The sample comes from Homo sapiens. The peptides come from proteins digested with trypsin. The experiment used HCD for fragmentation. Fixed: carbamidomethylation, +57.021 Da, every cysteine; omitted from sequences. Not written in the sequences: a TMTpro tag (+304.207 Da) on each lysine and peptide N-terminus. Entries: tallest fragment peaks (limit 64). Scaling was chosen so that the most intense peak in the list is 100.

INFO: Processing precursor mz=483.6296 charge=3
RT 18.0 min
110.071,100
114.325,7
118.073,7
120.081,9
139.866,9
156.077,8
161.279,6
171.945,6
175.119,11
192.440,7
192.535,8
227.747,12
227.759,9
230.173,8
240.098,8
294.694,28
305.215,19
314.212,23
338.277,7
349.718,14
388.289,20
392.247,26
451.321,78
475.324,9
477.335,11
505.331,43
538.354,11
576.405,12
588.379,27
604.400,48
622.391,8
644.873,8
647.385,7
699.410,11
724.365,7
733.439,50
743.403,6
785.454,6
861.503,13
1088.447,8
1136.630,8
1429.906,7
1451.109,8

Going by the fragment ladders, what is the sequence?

The precursor at m/z 483.6296, charge 3+, has a neutral mass of 1447.867 Da.

b ladder (N-terminus first), start = proton (1.007):
b1 392.247: +391.240 = S with the terminal +304.21
b2 505.331: +113.084 = L/I
b3 604.400: +99.069 = V
b4 733.439: +129.039 = E
b5 861.503: +128.064 = Q
Taking water and the last b ion from MH+ leaves 569.36 = possibly H + K(+304.21)

Result: SLVEQ[569.36 Da], incomplete where a mass is shown. Mass does not tell L from I, so L stands for either.

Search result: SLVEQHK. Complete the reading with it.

The gap of 569.36 is HK(tmtpro), calculated 569.361.
The peptide's calculated mass is 1447.864 Da.

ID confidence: 98%
Peak identities:
- 451.32: y1
- 588.38: y2
- 294.69: y2++
- 392.25: b1
- 505.33: b2
- 604.40: b3
- 733.44: b4
- 861.50: b5
- 699.41: y3-NH3
- 477.34: a2
- 576.41: a3
- 110.07: H immonium
- 305.22: cleaved tag